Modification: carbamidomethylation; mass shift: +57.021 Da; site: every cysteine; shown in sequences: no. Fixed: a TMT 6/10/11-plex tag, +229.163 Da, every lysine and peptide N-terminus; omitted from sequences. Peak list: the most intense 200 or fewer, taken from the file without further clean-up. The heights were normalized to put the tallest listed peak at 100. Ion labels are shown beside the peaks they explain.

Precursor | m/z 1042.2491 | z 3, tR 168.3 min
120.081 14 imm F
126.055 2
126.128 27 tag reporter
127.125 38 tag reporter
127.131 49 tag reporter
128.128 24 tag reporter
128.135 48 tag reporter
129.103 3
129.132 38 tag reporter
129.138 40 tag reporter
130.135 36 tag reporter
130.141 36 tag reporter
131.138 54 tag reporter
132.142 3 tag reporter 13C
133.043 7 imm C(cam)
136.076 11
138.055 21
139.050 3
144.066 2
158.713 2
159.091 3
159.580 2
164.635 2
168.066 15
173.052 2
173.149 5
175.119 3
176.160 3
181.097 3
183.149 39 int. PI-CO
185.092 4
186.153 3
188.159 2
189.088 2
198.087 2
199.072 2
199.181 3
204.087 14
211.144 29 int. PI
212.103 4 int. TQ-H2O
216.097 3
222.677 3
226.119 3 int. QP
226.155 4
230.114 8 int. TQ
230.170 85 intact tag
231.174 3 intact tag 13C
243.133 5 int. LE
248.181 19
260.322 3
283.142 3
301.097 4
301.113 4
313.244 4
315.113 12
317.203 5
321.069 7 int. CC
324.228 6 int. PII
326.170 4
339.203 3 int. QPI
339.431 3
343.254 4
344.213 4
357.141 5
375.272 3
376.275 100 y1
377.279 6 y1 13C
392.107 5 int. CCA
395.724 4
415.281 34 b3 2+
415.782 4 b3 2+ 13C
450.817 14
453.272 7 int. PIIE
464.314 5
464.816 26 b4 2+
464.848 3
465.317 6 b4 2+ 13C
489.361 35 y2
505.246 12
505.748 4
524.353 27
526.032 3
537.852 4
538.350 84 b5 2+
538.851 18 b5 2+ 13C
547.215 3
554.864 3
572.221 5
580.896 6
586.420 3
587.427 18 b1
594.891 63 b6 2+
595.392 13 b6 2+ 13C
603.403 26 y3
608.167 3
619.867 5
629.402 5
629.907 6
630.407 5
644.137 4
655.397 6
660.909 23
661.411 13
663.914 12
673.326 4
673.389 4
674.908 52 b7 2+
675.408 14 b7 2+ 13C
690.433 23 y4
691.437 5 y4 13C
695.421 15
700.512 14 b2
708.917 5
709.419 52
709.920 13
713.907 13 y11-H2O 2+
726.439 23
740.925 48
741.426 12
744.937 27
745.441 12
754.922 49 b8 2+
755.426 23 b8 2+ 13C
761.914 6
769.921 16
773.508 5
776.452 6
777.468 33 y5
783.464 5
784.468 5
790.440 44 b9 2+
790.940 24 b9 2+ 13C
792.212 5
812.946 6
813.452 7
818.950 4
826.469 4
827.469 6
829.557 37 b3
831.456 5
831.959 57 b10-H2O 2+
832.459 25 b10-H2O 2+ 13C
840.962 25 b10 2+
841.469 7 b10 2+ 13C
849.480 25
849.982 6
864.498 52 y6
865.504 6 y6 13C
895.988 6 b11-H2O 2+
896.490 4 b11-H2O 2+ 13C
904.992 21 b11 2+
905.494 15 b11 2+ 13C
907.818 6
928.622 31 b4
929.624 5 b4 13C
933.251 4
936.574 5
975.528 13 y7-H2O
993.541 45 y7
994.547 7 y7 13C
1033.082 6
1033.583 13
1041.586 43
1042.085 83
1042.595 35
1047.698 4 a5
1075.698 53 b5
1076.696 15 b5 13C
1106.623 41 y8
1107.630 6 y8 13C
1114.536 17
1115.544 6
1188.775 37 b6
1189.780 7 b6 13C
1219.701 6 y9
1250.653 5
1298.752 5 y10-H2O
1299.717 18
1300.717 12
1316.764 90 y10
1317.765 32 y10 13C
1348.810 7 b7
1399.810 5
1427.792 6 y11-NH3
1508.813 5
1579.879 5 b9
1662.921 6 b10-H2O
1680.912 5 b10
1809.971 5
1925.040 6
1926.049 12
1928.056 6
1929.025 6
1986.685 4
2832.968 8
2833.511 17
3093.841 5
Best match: KLEVFLCCATQPIIESSSNIK (prob. 99%)
PTMs: only the fixed ones
Monoisotopic mass: 3123.7281 Da
Mass error: -0.8 ppm
Explained intensity: 66%
Backbone bonds with an ion: 20 of 20
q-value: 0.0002
Protein match: Protein XRP2 (RP2, O75695)
Protein positions: 124-144
Species: Homo sapiens
Precursor neutral mass: 3123.725 Da

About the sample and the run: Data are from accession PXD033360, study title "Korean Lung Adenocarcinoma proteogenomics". Sample: Homo sapiens. Sample conditions: material: lung tissue; clinical group: never-smoker lung adenocarcinoma without EGFR or ALK alteration; extract: tryptic peptides, high-pH reversed-phase fraction, global proteome; fraction: 24. The digest was prepared with trypsin. Recorded with HCD fragmentation (instrument: Q Exactive).